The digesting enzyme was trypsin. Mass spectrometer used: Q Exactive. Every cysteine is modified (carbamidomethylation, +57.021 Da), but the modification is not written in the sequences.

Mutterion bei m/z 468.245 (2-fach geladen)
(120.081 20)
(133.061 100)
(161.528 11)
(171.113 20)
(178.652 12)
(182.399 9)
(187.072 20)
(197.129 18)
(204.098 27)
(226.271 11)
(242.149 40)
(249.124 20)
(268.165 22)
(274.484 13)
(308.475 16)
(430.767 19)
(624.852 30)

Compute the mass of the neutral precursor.
Computed: 934.475 Da. Method: (m/z − 1.00728) × 2.

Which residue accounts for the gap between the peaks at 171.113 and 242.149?
The spacing comes out at 71.036. That corresponds to alanine (A), residue mass 71.037.

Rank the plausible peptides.
VAALTFEAN
P(correct): 98%

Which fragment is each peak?
120.08 → immonium F
133.06 → y1
171.11 → b2
187.07 → y2-NH3
204.10 → y2
242.15 → b3
249.12 → int TF

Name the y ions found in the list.
y1 and y2.

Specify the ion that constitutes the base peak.
It is y1 at m/z 133.061: the last residue (N), charge 1+.

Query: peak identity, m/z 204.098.
What appears at m/z 204.098 is y2, namely the last 2 residues (AN), charge 1+.